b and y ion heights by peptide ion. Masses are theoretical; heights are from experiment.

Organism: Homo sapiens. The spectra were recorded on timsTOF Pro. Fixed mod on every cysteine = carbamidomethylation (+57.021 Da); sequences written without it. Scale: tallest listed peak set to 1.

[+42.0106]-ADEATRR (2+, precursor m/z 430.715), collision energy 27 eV
358.1245 1.000 [b3]
432.2677 0.595 [y3]
530.2093 0.570 [b5]
632.3475 0.494 [y5]
747.3744 0.481 [y6]
503.3049 0.354 [y4]
686.3104 0.291 [b6]
331.2201 0.279 [y2]

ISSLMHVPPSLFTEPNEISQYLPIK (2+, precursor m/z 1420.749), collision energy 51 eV
768.4073 1.000 [b7]
669.3389 0.525 [b6]
357.2496 0.248 [y3]
1049.5448 0.228 [b10]
633.3970 0.109 [y5]
848.4876 0.109 [y7]

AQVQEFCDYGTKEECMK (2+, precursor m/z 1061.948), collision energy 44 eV
438.1839 1.000 [y3]
427.2299 0.791 [b4]
567.2265 0.776 [y4]
982.4332 0.687 [y8]
299.1714 0.612 [b3]
703.3409 0.507 [b6]
696.2691 0.492 [y5]
925.4117 0.328 [y7]
824.3641 0.164 [y6]
556.2726 0.149 [b5]
978.3986 0.149 [b8]

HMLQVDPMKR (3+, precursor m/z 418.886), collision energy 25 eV
531.3072 1.000 [y4]
510.2493 0.417 [b4]
269.1067 0.302 [b2]
382.1907 0.171 [b3]
303.2139 0.162 [y2]
266.1572 0.146 [y4^2+]
609.3177 0.133 [b5]
255.6283 0.131 [b4^2+]
646.3341 0.119 [y5]
559.2964 0.088 [y9^2+]
724.3447 0.088 [b6]
745.4025 0.086 [y6]
986.5452 0.052 [y8]
493.7762 0.047 [y8^2+]
434.2544 0.023 [y3]

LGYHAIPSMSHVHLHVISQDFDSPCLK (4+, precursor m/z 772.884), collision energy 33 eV
597.7899 1.000 [b11^2+]
517.2803 0.573 [y4]
773.3719 0.524 [y13^2+]
555.2502 0.485 [y9^2+]
898.4434 0.466 [y15^2+]
604.3123 0.456 [y5]
772.3956 0.456 [b14^2+]
598.7662 0.447 [y10^2+]
890.4592 0.417 [b16^2+]
715.8535 0.408 [b13^2+]
990.5173 0.398 [b18^2+]
947.9777 0.388 [y16^2+]
1243.1077 0.379 [b22^2+]
471.2350 0.350 [b4]
840.9250 0.350 [b15^2+]
1185.5942 0.350 [b21^2+]
542.2722 0.320 [b5]
1057.5135 0.291 [b10]
981.4346 0.252 [y8]
1217.5857 0.243 [y21^2+]
866.4077 0.233 [y7]
655.3562 0.107 [b6]
719.3392 0.107 [y6]
1196.5253 0.107 [y10]
1109.4932 0.097 [y9]

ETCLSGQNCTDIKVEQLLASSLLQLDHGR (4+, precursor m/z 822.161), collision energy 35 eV
419.7301 1.000 [y7^2+]
563.3042 0.965 [y10^2+]
840.4574 0.896 [y15^2+]
838.4530 0.849 [y7]
954.0391 0.849 [y17^2+]
598.8228 0.663 [y11^2+]
711.9068 0.663 [y13^2+]
951.5370 0.663 [y8]
504.2122 0.651 [b4]
1045.4983 0.604 [b18^2+]
391.1282 0.593 [b3]
1196.6382 0.593 [y11]
369.1993 0.546 [y3]
1379.5566 0.546 [b12]
1151.4456 0.488 [b10]
775.9361 0.477 [y14^2+]
889.9916 0.477 [y16^2+]
232.1404 0.430 [y2]
519.7881 0.419 [y9^2+]
655.3647 0.360 [y12^2+]
231.0975 0.337 [b2]
725.3689 0.279 [y6]
648.2657 0.267 [b6]
1118.6184 0.267 [y20^2+]
1125.6011 0.267 [y10]
1010.5811 0.244 [y18^2+]
484.2263 0.233 [y4]
1038.5691 0.140 [y9]
597.3104 0.128 [y5]
1266.4725 0.128 [b11]
1309.7223 0.128 [y12]
591.2443 0.116 [b5]